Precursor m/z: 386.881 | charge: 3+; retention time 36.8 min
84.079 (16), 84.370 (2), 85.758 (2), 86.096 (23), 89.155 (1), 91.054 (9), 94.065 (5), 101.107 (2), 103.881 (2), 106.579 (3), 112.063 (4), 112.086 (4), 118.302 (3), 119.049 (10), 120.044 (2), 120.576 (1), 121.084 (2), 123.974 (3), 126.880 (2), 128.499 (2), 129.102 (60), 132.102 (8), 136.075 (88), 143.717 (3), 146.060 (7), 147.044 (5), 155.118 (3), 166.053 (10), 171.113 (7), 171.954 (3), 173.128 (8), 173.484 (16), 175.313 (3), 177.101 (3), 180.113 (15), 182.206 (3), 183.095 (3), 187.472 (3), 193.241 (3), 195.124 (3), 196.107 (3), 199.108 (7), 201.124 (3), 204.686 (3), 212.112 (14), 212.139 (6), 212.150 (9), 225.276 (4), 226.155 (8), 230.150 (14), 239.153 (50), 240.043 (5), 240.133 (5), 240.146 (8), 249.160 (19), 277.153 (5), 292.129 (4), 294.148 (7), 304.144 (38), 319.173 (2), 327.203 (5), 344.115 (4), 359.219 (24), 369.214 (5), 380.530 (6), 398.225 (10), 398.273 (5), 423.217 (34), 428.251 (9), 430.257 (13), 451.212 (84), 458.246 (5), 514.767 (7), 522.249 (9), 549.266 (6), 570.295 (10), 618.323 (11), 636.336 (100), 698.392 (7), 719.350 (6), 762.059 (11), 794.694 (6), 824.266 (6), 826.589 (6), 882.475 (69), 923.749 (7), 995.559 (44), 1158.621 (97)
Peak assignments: 166.053: y1 +M(+15.99) | 294.148: y2 +K | 570.295: y4 +YI | 698.392: y5 +K | 398.225: y6²⁺ +P | 882.475: y7 +S | 995.559: y8 +L | 277.153: b2 +YL | 230.150: y2-CH4SO | 249.160: a2 | 1158.621: precursor | 86.096: immonium L/I | 101.107: immonium K | 136.075: immonium Y
Candidate peptides:
1) YLSPKYIKM(+15.99)	firm
Mods: oxidation on M9
Theoretical neutral mass: 1157.6155 Da
Matched intensity: 35%
Backbone bonds with an ion: 7 of 8
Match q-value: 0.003
Species: Homo sapiens
Observed mass: 1157.621 Da
Order not fixed by the main ion series: Y6-I7

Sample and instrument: Origin (species): Homo sapiens. Was there a digestion step? No, the peptides were measured without protease treatment. The spectra were recorded on Orbitrap Fusion.